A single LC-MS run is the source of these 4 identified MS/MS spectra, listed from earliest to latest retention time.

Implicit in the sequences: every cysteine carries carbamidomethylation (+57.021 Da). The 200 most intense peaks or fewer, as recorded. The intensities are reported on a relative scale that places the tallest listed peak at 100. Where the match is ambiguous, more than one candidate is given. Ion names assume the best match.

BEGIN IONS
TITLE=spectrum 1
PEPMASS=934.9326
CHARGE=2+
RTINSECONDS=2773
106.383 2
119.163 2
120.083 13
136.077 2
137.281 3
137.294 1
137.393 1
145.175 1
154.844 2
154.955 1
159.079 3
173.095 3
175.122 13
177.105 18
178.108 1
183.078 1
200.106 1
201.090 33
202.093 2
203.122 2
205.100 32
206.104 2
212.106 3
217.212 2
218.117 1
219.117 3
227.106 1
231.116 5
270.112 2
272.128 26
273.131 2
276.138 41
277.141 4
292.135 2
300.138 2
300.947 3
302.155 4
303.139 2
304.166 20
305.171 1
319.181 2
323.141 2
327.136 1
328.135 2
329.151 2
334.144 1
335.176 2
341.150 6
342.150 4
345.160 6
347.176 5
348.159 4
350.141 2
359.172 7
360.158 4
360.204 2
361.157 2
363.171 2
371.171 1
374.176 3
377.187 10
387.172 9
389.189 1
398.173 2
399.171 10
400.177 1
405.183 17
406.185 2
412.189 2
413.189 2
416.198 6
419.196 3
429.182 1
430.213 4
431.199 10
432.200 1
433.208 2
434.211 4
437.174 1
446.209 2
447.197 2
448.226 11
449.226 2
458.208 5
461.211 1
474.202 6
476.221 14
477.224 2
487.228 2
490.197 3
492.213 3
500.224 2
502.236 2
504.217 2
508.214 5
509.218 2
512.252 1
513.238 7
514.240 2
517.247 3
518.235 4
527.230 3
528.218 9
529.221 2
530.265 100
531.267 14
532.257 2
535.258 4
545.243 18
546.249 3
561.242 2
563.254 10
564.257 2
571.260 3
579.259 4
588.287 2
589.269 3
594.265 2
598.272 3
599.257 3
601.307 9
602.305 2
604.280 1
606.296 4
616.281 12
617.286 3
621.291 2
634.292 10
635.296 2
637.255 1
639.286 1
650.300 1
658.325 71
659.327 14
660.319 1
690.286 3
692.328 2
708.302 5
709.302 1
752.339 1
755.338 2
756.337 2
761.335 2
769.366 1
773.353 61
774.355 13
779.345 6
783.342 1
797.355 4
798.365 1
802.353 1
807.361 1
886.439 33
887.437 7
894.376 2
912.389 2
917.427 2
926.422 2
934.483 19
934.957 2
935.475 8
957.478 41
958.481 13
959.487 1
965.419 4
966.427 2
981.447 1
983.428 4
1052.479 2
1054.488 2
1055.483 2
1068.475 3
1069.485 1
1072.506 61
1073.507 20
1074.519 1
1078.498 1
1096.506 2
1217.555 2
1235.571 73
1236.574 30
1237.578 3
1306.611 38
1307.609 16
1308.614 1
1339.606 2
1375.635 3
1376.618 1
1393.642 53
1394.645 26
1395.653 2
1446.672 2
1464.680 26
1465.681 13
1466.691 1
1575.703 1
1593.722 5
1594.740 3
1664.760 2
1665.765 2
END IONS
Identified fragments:
y1 +R 175.12
y2 +E 304.17
y3 +E 433.21
y4 +P 530.27
y5 +A 601.31
y6 +G 658.33
y7 +D 773.35
y8 +I 886.44
y9 +A 957.48
y10 +D 1072.51
y11 +Y 1235.57
y12 +A 1306.61
y13 +S 1393.64
y14 +A 1464.68
y15 +E 1593.72
y16 +A 1664.76
b2 +GF 205.10
b3 +A 276.14
b4 +E 405.18
b5 +A 476.22
b6 +S 563.25
b7 +A 634.29
b8 +Y 797.36
b9 +D 912.39
b10 +A 983.43
b11 +I 1096.51
b14 +DGA 1339.61
y4-H2O 512.25
y4-NH3 513.24
y7-H2O 755.34
y10-H2O 1054.49
y10-NH3 1055.48
y11-H2O 1217.56
y13-H2O 1375.64
y13-NH3 1376.62
y14-H2O 1446.67
y15-H2O 1575.70
b4-H2O 387.17
b5-H2O 458.21
b6-H2O 545.24
b7-H2O 616.28
b8-H2O 779.35
b9-H2O 894.38
b10-H2O 965.42
b11-H2O 1078.50
a2 177.11
a4 377.19
a5 448.23
a6 535.26
a7 606.30
a8 769.37
prec-NH3(2+) 926.42
int AS 159.08
int AE-CO 173.10
int AE-H2O 183.08
int AE 201.09
int FA 219.12
int PE 227.11
int AEA 272.13
int DGAP 341.15
int FAE 348.16
int AYD 350.14
int FAEA 419.20
int SAYD 437.17
F immonium 120.08
Y immonium 136.08
a2 iso1 178.11
int AE iso1 202.09
b2 iso1 206.10
int AEA iso1 273.13
b3 iso1 277.14
y2 iso1 305.17
b4 iso1 406.19
a5 iso1 449.23
b5 iso1 477.22
y4-NH3 iso1 514.24
y4 iso1 531.27
b6-H2O iso1 546.25
b6 iso1 564.26
y5 iso1 602.31
b7-H2O iso1 617.29
b7 iso1 635.30
y6 iso1 659.33
y7 iso1 774.36
b8 iso1 798.37
y8 iso1 887.44
y9 iso1 958.48
y9 iso2 959.49
b10-H2O iso1 966.43
y10 iso1 1073.51
y10 iso2 1074.52
y11 iso1 1236.57
y11 iso2 1237.58
y12 iso1 1307.61
y12 iso2 1308.61
y13 iso1 1394.65
y13 iso2 1395.65
y14 iso1 1465.68
y14 iso2 1466.69
y16 iso1 1665.77
Assignment: GFAEASAYDAIDGAPEER [99%]
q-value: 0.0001
Neutral mass: 1867.851 Da
Order taken from the database: G1-F2

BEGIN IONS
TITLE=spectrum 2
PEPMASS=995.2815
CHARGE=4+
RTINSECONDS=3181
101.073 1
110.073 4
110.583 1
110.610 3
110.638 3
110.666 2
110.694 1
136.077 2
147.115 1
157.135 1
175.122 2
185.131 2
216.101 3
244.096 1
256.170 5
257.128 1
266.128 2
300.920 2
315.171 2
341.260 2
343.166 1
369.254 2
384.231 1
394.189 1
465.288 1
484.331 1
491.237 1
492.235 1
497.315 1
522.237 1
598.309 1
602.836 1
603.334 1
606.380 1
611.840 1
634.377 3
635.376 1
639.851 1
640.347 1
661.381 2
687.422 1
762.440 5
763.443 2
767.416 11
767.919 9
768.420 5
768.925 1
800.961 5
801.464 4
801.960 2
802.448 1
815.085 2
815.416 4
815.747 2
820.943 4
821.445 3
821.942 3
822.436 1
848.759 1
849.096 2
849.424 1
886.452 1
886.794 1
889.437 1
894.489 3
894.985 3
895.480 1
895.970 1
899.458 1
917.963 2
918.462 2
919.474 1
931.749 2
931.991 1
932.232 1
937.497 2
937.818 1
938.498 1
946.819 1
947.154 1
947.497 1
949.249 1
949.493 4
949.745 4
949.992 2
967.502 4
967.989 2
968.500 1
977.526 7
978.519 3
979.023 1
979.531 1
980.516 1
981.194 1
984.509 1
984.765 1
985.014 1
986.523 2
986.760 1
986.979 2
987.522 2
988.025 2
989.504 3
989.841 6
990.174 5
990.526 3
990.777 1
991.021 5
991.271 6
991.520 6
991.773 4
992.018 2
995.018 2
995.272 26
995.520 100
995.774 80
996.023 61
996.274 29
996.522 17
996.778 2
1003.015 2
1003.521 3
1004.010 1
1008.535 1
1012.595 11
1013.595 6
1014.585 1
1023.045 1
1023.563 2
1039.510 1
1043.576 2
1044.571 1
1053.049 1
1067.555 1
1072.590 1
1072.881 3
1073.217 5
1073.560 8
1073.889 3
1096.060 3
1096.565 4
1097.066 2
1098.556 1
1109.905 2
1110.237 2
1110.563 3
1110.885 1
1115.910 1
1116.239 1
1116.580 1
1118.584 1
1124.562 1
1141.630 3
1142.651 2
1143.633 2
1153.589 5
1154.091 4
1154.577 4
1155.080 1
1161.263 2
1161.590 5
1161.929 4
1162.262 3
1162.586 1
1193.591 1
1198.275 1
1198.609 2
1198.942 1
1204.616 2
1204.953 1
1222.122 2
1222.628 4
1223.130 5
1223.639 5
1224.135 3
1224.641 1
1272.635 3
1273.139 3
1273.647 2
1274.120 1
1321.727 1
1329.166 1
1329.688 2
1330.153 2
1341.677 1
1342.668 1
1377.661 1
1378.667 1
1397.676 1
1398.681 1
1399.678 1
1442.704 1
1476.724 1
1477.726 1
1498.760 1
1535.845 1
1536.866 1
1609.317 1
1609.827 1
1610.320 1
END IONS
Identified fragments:
y1 +R 175.12
y6 687.42
y9 +PVE 1012.60
y10 +E 1141.63
y11(2+) +H 639.85
y14(2+) +GPT 767.42
y16(2+) +ED 889.44
y17(2+) +G 917.96
y18(2+) +V 967.50
y19(2+) +A 1003.02
y21(2+) +SV 1096.06
y22(2+) +D 1153.59
y23(2+) +H 1222.12
y23(3+) 815.09
y24(2+) +T 1272.64
y24(3+) 848.76
y25(2+) +L 1329.17
y25(3+) 886.45
y30(3+) 1072.88
y32(3+) +HQ 1161.26
y35(4+) +AIQ 949.25
b2 +LA 185.13
b3 +A 256.17
b4 +I 369.25
b5 +Q 497.32
b6 +H 634.38
b7 +Q 762.44
b11(2+) 611.84
b12 +V 1321.73
b12(2+) 661.38
b16(2+) 894.49
b19(2+) +SVA 1023.05
b20(2+) +V 1072.59
b28(3+) 989.50
b11-H2O(2+) 602.84
b26-H2O(2+) 1341.68
a2 157.14
a4 341.26
a6 606.38
prec-H2O(4+) 990.78
prec-NH3(4+) 991.02
prec(4+) 995.27
int QH 266.13
int AAIQ 384.23
int QHQ 394.19
Q immonium 101.07
H immonium 110.07
Y immonium 136.08
b11-H2O(2+) iso1 603.33
b6 iso1 635.38
y11(2+) iso1 640.35
b7 iso1 763.44
y14(2+) iso1 767.92
y14(2+) iso2 768.42
y14(2+) iso3 768.93
y23(3+) iso1 815.42
y23(3+) iso2 815.75
y24(3+) iso1 849.10
y24(3+) iso2 849.42
y25(3+) iso1 886.79
b16(2+) iso1 894.99
b16(2+) iso2 895.48
y17(2+) iso1 918.46
y35(4+) iso1 949.49
y35(4+) iso2 949.75
y35(4+) iso3 949.99
b28(3+) iso1 989.84
b28(3+) iso2 990.17
prec-NH3(4+) iso1 991.27
prec-NH3(4+) iso2 991.52
prec-NH3(4+) iso3 991.77
prec(4+) iso1 995.52
prec(4+) iso2 995.77
prec(4+) iso3 996.02
y19(2+) iso1 1003.52
y9 iso1 1013.60
y30(3+) iso1 1073.22
y30(3+) iso2 1073.56
y30(3+) iso3 1073.89
y21(2+) iso1 1096.57
y21(2+) iso2 1097.07
y22(2+) iso1 1154.09
y32(3+) iso1 1161.59
y32(3+) iso2 1161.93
y32(3+) iso3 1162.26
y23(2+) iso1 1222.63
y23(2+) iso2 1223.13
y23(2+) iso3 1223.64
y24(2+) iso1 1273.14
y24(2+) iso2 1273.65
Assignment: LAAIQHQPVTYVLTHDSVAVGEDGPTHEPVEQLASLR [99%]
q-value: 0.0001
Neutral mass: 3977.097 Da
Order taken from the database: L1-A2, P8-Y11, S17-V18, E22-D23, G24-T26, P29-E31, Q32-L36

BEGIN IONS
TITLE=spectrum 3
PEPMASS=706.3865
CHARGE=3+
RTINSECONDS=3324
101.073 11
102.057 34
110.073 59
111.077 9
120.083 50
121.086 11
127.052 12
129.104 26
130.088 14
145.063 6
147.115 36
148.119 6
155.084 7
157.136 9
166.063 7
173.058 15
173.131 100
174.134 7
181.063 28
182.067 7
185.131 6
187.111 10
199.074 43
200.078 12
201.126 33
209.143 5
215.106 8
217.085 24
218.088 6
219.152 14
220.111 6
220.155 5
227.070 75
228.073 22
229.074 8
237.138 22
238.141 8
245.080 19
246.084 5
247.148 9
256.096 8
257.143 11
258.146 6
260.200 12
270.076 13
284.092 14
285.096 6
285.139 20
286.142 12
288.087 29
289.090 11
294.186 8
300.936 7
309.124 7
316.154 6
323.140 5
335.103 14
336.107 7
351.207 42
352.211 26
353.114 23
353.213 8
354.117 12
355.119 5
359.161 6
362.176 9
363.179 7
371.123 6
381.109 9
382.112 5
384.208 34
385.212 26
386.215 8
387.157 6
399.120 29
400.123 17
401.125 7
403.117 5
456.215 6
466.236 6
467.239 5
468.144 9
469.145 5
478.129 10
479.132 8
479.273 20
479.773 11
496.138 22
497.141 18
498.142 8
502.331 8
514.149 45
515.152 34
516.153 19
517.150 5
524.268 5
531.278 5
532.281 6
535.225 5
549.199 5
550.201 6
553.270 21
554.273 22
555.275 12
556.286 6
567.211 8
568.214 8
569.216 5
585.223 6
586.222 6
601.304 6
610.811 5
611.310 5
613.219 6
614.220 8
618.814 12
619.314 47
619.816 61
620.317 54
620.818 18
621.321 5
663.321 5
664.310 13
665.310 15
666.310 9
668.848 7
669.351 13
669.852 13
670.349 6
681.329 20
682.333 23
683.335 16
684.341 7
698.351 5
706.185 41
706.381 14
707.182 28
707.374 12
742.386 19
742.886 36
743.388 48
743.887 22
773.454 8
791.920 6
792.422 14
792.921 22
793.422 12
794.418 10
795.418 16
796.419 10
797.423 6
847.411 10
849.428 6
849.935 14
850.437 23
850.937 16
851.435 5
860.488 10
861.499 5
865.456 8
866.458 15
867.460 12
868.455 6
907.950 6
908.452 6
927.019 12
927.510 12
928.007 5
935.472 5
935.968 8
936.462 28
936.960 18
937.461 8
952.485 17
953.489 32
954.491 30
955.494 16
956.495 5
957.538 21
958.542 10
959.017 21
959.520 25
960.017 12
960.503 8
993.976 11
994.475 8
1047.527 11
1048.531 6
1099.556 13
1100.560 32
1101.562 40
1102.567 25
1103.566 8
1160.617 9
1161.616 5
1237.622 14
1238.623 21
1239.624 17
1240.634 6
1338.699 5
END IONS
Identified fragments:
y1 +K 147.12
y2 +I 260.20
y4 +IE 502.33
y7 +GVD 773.45
y8 +S 860.49
y9 +P 957.54
y9(2+) 479.27
y17(2+) 959.02
b2 +TV 201.13
b3 +D 316.15
b9 1047.53
b9(2+) 524.27
b10 +L 1160.62
y1-H2O 129.10
y1-NH3 130.09
y17-CH4SO(2+) 927.02
b14-NH3(2+) 742.39
a2 173.13
E immonium 102.06
y1 iso1 148.12
a2 iso1 174.13
y9(2+) iso1 479.77
y9 iso1 958.54
y17(2+) iso1 959.52
y17(2+) iso2 960.02
b9 iso1 1048.53
b10 iso1 1161.62
Assignment: TVDSLM[Oxidation]RLDLPSGVDIEIK [99%]
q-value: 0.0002
Neutral mass: 2116.138 Da
Order taken from the database: T1-V2, S4-D9, G13-D15, I16-E17
Probably mixed in: EDGDDVFVHFSAIQSDGFK, charge 3, m/z 705.00; its peaks: b2 245.08, y2 294.19, y3 351.21, y4 466.24, y5 553.27, y6 681.33, y7 794.42, y8 865.46, y9 952.49, y10 1099.56

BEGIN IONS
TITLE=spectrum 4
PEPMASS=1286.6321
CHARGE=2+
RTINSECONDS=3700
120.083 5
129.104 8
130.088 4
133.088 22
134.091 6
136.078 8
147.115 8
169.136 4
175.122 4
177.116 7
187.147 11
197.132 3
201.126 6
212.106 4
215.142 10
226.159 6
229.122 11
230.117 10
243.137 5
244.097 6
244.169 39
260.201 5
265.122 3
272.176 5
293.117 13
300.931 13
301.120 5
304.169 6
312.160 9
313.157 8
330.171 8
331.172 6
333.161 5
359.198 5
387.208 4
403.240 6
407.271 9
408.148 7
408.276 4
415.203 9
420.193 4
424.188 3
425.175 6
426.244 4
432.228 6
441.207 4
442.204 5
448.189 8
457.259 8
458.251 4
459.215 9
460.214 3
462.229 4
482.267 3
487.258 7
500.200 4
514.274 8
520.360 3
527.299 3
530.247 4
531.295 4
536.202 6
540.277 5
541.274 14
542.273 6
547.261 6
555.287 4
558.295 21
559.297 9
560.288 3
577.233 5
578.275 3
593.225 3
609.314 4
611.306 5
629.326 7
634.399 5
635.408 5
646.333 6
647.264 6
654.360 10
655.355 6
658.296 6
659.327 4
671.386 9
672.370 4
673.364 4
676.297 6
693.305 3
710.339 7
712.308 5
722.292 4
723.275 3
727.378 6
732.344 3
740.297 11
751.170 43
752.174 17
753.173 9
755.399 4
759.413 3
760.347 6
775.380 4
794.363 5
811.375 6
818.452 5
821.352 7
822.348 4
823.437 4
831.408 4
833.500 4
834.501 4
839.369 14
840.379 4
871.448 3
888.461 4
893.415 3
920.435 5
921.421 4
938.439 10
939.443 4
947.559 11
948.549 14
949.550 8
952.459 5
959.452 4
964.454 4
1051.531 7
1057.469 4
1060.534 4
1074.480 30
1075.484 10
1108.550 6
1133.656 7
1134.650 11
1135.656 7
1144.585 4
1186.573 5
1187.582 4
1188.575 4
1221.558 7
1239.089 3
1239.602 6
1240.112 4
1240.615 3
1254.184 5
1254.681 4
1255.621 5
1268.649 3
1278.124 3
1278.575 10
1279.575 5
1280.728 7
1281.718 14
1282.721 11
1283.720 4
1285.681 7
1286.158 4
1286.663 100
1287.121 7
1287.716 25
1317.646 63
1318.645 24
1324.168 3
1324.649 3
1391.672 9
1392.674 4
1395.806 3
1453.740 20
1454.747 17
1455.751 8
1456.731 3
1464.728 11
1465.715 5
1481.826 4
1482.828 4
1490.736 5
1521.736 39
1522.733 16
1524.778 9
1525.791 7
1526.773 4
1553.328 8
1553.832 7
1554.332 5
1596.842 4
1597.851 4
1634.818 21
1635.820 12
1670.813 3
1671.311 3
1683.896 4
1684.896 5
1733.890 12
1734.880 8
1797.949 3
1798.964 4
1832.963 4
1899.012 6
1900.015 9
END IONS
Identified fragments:
y1 +K 147.12
y2 +P 244.17
y3 +D 359.20
y4 +Q 487.26
y5 +A 558.30
y6 +L 671.39
y7 +F 818.45
y11 1317.65
y11(2+) 659.33
y12 +F 1464.73
y13 +G 1521.74
y14 +L 1634.82
y15 +V 1733.89
y16 +V 1832.96
b2 +YE 293.12
b3 +D 408.15
b4 +Q 536.20
b5 +G 593.23
b6 +F 740.30
b7 +V 839.37
b8 +V 938.44
b9 +L 1051.53
b10 +G 1108.55
b11 +F 1255.62
y1-H2O 129.10
y1-NH3 130.09
y2-H2O 226.16
y5-NH3 541.27
y6-NH3 654.36
b6-H2O 722.29
b6-NH3 723.28
b7-H2O 821.35
b8-H2O 920.44
a2 265.12
a6 712.31
a7 811.38
prec-NH3(2+) 1278.12
int DQG 301.12
int GFV 304.17
int QGF 333.16
int GFVV 403.24
int QGFV 432.23
int DQGF 448.19
int PCNQ 500.20
F immonium 120.08
Y immonium 136.08
y5-NH3 iso1 542.27
y5 iso1 559.30
b7-H2O iso1 822.35
b7 iso1 840.38
b8 iso1 939.44
y11 iso1 1318.65
y13 iso1 1522.73
y14 iso1 1635.82
y15 iso1 1734.88
Assignment: YEDQGFVVLGFPCNQFLAQDPK [99%]
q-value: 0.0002
Neutral mass: 2571.250 Da
Order taken from the database: Y1-E2, P12-Q15

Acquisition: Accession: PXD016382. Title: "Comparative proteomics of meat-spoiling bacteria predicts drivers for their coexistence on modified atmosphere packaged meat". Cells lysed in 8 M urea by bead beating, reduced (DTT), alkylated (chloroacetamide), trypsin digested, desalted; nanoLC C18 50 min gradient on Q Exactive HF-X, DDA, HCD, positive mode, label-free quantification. Experimental condition: material: bacterial cells; medium: meat simulation medium; time: exponential growth phase. For digestion, trypsin was used. Spectra were recorded on Q Exactive HF-X using HCD fragmentation.